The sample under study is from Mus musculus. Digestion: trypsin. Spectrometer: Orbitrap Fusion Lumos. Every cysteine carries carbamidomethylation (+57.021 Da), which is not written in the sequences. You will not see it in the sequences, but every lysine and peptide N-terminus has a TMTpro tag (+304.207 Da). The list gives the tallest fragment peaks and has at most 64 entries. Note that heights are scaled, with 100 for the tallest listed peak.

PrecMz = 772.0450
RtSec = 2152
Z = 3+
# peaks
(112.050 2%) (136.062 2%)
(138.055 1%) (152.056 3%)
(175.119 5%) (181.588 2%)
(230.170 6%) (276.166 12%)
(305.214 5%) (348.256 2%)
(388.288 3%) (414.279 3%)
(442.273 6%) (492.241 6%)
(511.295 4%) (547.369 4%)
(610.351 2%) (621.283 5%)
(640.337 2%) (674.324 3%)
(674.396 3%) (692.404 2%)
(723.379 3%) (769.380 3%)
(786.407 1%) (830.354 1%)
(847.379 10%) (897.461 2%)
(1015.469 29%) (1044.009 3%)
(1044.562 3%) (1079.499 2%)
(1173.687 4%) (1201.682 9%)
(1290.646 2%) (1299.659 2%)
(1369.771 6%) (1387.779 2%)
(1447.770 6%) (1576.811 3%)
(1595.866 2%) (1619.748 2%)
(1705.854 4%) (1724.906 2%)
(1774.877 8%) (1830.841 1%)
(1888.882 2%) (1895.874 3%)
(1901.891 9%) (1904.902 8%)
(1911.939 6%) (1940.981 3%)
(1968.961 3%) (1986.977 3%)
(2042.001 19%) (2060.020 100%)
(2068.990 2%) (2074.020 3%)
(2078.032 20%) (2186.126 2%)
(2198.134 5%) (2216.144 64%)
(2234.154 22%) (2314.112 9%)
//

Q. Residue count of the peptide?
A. 14 residues long.

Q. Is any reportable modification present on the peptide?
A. Yes, the peptide has phosphorylation on S2.

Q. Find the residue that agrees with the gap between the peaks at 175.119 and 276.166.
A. With a residue mass of 101.048, threonine (T) matches the gap of 101.047.

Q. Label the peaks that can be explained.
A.
175.119  y1
276.166  y2
492.241  y4
621.283  y5
847.379  y7
1015.469  y9
1447.770  y10
1576.811  y11
1705.854  y12
442.273  b1
1299.659  b5
830.354  y7-NH3
1774.877  y13-H3PO4
511.295  b2-H3PO4
640.337  b3-H3PO4
769.380  b4-H3PO4
1201.682  b5-H3PO4
1369.771  b7-H3PO4
1595.866  b9-H3PO4
1724.906  b10-H3PO4
1940.981  b12-H3PO4
414.279  a1
2314.112  prec
305.214  cleaved tag

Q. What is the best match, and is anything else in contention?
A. HS(+79.97)EEKPAPEESETR
Conf.: confident

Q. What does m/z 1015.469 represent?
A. m/z 1015.469 represents y9, namely the last 9 residues (PAPEESETR), charge 1+.

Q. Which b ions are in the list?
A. b1 and b5.